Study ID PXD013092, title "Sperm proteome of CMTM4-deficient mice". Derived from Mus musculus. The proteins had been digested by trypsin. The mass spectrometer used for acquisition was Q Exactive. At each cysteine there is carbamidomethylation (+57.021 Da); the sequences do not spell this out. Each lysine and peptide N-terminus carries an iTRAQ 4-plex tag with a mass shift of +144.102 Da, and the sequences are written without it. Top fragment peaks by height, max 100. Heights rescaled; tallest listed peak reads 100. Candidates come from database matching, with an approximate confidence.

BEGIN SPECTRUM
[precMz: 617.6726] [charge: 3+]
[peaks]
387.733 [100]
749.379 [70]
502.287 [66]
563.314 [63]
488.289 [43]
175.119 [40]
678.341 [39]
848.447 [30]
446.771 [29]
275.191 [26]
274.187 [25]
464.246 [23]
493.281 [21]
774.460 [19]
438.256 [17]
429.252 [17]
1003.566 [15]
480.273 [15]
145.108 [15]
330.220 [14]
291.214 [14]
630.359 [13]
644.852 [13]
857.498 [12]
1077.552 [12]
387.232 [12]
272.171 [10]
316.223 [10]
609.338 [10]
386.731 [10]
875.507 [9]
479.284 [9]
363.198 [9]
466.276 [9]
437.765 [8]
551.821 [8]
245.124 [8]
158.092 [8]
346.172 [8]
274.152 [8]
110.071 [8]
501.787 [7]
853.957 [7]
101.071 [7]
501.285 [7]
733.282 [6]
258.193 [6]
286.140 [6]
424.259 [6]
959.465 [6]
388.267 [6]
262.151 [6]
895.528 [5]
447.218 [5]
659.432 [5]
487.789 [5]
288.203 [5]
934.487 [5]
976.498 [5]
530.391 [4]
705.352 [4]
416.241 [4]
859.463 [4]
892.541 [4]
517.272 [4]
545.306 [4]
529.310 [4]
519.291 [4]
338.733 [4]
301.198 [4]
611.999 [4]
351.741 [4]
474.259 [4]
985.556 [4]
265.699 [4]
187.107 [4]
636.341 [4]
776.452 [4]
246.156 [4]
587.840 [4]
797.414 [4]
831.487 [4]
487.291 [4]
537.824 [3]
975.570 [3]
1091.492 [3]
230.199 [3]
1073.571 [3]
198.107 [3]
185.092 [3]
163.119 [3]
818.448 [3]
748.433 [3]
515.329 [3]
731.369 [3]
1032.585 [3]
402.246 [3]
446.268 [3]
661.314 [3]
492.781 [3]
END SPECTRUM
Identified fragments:
175.119,y(1)+ +R
262.151,y(2)+ +S
363.198,y(3)+ +T
464.246,y(4)+ +T
563.314,y(5)+ +V
678.341,y(6)+ +D
749.379,y(7)+ +A
848.447,y(8)+ +V
976.498,y(9)+ +Q
1077.552,y(10)+ +T
661.314,y(12)++ +ED
797.414,y(13)++ +K
258.193,b(1)+ +L
530.391,b(2)+ +K
265.699,b(2)++
659.432,b(3)+ +E
330.220,b(3)++
774.460,b(4)+ +D
387.733,b(4)++
875.507,b(5)+ +T
438.256,b(5)++
1003.566,b(6)+ +Q
502.287,b(6)++
551.821,b(7)++ +V
644.852,b(9)++ +AD
158.092,y(1)-NH3+
245.124,y(2)-NH3+
346.172,y(3)-NH3+
447.218,y(4)-NH3+
545.306,y(5)-H2O+
731.369,y(7)-H2O+
857.498,b(5)-H2O+
429.252,b(5)-H2O++
985.556,b(6)-H2O+
493.281,b(6)-H2O++
636.341,b(9)-NH3++
230.199,a(1)+
975.570,a(6)+
611.999,prec-NH3+++
286.140,internal-VAD
402.246,internal-KE
517.272,internal-KED
101.071,immonium Q
145.108,intact tag
Proposed peptide: LKEDTQVADVTTSR
Match confidence: 0.99
Next best: nothing close
Modifications: only the fixed ones
Elemental formula: C72[13C]6H135N21[15N]2O28
Backbone bonds with an ion: 13 of 13
Order not shown by the fragments: none